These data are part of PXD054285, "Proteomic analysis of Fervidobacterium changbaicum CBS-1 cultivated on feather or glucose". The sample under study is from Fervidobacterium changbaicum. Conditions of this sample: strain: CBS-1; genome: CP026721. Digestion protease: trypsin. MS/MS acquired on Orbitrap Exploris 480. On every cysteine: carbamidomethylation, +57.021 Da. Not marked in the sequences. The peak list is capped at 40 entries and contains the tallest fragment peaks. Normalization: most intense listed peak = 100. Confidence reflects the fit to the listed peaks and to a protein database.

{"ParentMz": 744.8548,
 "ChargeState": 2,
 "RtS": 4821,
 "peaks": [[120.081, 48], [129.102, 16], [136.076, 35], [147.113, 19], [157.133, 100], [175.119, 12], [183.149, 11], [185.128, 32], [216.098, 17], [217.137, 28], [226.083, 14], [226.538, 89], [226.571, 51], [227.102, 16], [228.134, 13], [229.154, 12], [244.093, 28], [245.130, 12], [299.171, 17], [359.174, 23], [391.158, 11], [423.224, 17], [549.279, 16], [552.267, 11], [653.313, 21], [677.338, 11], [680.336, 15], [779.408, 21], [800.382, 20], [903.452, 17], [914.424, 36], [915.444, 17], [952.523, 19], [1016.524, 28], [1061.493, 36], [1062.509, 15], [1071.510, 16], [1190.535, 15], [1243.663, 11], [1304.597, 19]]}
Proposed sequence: AINEFNFTEFEK
Confidence in the match: near certain, 99%
PTMs: none; Molecular formula: C69H97N15O22; Precursor error: +1.2 ppm; Explained intensity: 49%; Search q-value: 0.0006; Protein's organism: Fervidobacterium changbaicum; Precursor neutral mass: 1487.695 Da; Order not shown by the fragments: A1-I2, F10-E11
Assignments:
a2: 157.133
immonium F: 120.081
y7: 914.424
y8: 1061.493
b2: 185.128
int. NE: 244.093
y5: 653.313
y6: 800.382
y1: 147.113
b3: 299.171
int. NE-CO: 216.098
y3: 423.224
y1-H2O: 129.102
y9: 1190.535
int. NE-H2O: 226.083
int. IN: 228.134
int. NEF: 391.158
y4: 552.267
Probably co-isolated: ADIGSHVVYEFPELQGIM(+15.99)GR [z=3] - y1 175.119, y5 549.279, y6 677.338, b7 680.336, b8 779.408, y9 1016.524, b10 1071.510